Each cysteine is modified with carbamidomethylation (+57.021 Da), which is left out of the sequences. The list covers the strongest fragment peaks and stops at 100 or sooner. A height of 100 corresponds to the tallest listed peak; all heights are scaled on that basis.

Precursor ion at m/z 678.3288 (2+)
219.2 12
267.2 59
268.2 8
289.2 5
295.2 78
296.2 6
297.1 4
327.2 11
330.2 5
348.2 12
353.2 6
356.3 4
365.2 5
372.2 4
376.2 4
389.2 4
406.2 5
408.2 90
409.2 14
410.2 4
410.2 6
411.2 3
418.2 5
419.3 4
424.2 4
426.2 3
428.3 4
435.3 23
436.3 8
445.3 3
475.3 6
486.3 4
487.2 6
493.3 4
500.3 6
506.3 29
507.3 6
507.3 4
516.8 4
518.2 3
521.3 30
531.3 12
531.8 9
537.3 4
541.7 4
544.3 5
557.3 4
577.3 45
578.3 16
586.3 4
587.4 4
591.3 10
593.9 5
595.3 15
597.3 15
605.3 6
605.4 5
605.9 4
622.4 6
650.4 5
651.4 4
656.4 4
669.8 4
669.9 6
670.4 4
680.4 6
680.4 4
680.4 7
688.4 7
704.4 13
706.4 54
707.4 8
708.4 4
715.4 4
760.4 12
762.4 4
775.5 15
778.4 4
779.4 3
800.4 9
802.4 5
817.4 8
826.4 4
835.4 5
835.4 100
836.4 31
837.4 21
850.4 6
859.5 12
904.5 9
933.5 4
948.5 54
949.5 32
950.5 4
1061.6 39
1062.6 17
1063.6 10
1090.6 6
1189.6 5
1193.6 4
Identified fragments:
348.2  y3
435.3  y4
506.3  y5
577.3  y6
706.4  y7
835.4  y8
948.5  y9
1061.6  y10
531.3  y10++
295.2  b2
408.2  b3
521.3  b4
650.4  b5
850.4  b7
330.2  y3-H2O
688.4  y7-H2O
817.4  y8-H2O
267.2  a2
493.3  a4
622.4  a5
409.2  b3 M+1
436.3  y4 M+1
507.3  y5 M+1
578.3  y6 M+1
707.4  y7 M+1
836.4  y8 M+1
949.5  y9 M+1
1062.6  y10 M+1
Putative peptide: YMLIEEAASSNK (99%)
Modifications: none
Calculated mass: 1354.6439 Da
Share of listed intensity explained: 65%
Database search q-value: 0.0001
Taxon: Saccharomyces cerevisiae
Precursor neutral mass: 1354.643 Da
Residues whose order the peaks leave open: Y1-M2, S10-K12

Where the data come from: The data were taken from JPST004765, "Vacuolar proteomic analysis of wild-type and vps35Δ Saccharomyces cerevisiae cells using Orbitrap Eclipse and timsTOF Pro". Species sampled: Saccharomyces cerevisiae. Conditions of this sample: strain: BY4741; material: isolated vacuoles; genotype: vps35 deletion; time: stationary phase. Proteins were proteolysed with trypsin. Fragment m/z values are accurate only to about 0.5.